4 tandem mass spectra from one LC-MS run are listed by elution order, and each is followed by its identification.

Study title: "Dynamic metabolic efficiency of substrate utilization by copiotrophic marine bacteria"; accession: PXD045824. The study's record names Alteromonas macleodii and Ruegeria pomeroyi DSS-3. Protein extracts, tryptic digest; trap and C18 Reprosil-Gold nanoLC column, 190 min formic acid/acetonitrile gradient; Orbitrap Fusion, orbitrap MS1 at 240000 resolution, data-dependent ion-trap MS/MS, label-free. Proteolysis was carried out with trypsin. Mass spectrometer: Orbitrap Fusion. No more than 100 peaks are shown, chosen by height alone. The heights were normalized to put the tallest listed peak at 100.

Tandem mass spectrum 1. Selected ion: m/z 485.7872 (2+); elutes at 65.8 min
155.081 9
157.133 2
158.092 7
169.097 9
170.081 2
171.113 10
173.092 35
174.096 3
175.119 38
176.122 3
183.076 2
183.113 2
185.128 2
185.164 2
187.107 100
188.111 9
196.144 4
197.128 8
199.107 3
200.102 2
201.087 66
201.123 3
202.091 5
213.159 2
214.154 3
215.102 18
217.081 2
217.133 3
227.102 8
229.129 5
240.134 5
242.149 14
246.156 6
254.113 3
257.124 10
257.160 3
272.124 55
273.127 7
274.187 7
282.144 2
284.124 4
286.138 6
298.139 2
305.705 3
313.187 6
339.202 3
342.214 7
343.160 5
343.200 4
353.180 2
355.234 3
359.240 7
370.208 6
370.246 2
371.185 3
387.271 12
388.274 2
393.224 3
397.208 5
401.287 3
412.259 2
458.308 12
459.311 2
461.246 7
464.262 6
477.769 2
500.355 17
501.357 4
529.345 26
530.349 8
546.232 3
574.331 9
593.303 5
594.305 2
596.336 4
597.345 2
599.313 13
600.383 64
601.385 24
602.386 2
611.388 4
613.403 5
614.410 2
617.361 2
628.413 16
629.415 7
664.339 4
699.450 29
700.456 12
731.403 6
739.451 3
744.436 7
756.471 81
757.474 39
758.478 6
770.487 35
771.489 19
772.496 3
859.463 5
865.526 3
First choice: AEAVAAVLAR - very strong
Annotated peaks:
int(LA-CO)	157.133
y1-NH3	158.092
int(AV)	171.113
a2	173.092
a2 iso1	174.096
y1	175.119
y1 iso1	176.122
b2-H2O	183.076
int(LA)	185.128
int(VL-CO)	185.164
b2	201.087
b2 iso1	202.091
int(VL)	213.159
y2-NH3	229.129
int(AVA)	242.149
y2	246.156
b3-H2O	254.113
b3	272.124
b3 iso1	273.127
int(AVAA)	313.187
y3-NH3	342.214
b4-H2O	353.180
int(AAVL)	355.234
y3	359.240
y4	458.308
y4 iso1	459.311
y5	529.345
y5 iso1	530.349
y6	600.383
y6 iso1	601.385
y6 iso2	602.386
y7	699.450
y7 iso1	700.456
y8	770.487
y8 iso1	771.489
y8 iso2	772.496
Likely also present: DVGAQIIVR, 2+, precursor 485.79. Ions: b2 215.102, y2 274.187, b4 343.160, y3 387.271, y4 500.355, y5 628.413, y7 756.471

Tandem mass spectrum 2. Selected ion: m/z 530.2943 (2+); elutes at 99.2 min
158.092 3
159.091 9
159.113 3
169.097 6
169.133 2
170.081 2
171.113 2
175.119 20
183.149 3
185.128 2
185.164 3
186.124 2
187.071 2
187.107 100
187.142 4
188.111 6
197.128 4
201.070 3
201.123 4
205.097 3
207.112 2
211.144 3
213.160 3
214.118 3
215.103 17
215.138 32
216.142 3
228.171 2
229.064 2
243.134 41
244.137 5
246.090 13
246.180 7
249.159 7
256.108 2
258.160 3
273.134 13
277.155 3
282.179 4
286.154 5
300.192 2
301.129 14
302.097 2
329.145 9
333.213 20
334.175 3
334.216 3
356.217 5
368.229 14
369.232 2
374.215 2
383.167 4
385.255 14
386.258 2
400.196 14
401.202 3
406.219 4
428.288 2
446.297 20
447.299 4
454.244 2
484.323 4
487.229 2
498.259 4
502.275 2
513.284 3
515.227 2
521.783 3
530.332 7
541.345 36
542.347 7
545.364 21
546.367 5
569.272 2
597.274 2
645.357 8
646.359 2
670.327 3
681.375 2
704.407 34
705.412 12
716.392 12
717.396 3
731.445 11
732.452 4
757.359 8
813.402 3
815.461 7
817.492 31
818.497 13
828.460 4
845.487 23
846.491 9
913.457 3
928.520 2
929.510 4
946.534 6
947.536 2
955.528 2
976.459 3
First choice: DVNWVLSVK - very strong
Annotated peaks:
immonium W	159.091
a2	187.107
a2 iso1	188.111
b2	215.103
y4-NH3^2	215.138
y2-H2O	228.171
y2	246.180
int(VLS-H2O)	282.179
int(VLS)	300.192
b3	329.145
y3	333.213
y3 iso1	334.216
int(VNW)	400.196
int(VNW) iso1	401.202
y4-H2O	428.288
y4	446.297
y4 iso1	447.299
a4	487.229
int(NWVL)	513.284
b4	515.227
parent-NH3^2	521.783
y5	545.364
y5 iso1	546.367
y6	731.445
y6 iso1	732.452
y7-NH3	828.460
y7	845.487
y7 iso1	846.491
Likely also present: LELYGVPIR, 2+, precursor 530.31. Ions: y1 175.119, b2 243.134, b3 356.217, y3 385.255, y4 484.323, y5 541.345, y6 704.407, y7 817.492, y8 946.534

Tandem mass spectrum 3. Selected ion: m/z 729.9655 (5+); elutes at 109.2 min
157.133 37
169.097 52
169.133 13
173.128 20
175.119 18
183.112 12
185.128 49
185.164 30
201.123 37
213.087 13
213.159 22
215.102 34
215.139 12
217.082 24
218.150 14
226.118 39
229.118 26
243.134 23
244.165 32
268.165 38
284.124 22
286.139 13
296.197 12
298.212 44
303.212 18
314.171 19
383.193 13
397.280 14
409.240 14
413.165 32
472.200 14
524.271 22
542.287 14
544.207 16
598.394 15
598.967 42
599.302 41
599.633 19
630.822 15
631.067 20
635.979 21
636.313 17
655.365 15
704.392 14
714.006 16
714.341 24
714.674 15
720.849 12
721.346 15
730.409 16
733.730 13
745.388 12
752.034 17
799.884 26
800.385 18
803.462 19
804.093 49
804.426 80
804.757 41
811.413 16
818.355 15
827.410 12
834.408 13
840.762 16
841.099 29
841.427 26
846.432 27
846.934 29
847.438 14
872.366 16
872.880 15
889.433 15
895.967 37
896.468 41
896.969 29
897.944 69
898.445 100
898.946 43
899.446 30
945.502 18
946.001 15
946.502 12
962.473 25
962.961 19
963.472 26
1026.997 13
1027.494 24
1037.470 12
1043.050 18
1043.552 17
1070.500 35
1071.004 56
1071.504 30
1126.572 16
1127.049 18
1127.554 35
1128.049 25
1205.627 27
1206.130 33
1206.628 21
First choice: EVLEALGDALDPAVLSEEPVSAHTSSPDRQNDRK - strong
Annotated peaks:
a2	201.123
b2	229.118
int(PAV)	268.165
int(DPA)	284.124
int(LGD)	286.139
y2	303.212
int(LEA)	314.171
int(DPAV)	383.193
b5-H2O	524.271
b5	542.287
y16^3	598.967
y16^3 iso1	599.302
y16^3 iso2	599.633
b6	655.365
y19^3	714.006
y19^3 iso1	714.341
y19^3 iso2	714.674
y12^2	720.849
y12^2 iso1	721.346
y14^2	799.884
y14^2 iso1	800.385
b8	827.410
y23^3	840.762
y23^3 iso1	841.099
y23^3 iso2	841.427
y16-NH3^2	889.433
y16^2	897.944
b9	898.445
b9 iso1	899.446
y17^2	962.473
y18^2	1026.997
y18^2 iso1	1027.494
y19^2	1070.500
y19^2 iso1	1071.004
y19^2 iso2	1071.504
b11	1126.572
y20^2	1127.049
y20^2 iso1	1127.554
y20^2 iso2	1128.049
b12-H2O	1205.627
b12-H2O iso1	1206.628

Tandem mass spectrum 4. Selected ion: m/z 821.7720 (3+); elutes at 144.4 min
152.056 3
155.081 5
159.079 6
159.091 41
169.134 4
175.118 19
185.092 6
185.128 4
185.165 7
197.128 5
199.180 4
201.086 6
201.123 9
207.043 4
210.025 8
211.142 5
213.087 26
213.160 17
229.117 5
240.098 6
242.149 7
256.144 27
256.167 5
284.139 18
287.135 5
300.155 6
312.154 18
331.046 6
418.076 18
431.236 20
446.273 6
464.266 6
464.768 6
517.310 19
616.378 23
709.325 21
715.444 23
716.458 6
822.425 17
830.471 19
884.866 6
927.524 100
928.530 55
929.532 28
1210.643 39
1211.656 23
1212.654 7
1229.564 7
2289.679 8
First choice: VLLNAAWEQLDPWPDVVAGLTR - strong
Annotated peaks:
immonium W	159.091
y1	175.118
int(DP-CO)	185.092
a2	185.165
int(LD-CO)	201.123
int(DP)	213.087
b2	213.160
int(LD)	229.117
int(QL)	242.149
int(PW-CO)	256.144
int(PW)	284.139
int(PDV)	312.154
y4	446.273
y9^2	464.266
y9^2 iso1	464.768
y5	517.310
y6	616.378
y7	715.444
y8	830.471
y9	927.524
y9 iso1	928.530
y9 iso2	929.532
y11	1210.643
y11 iso1	1211.656
y11 iso2	1212.654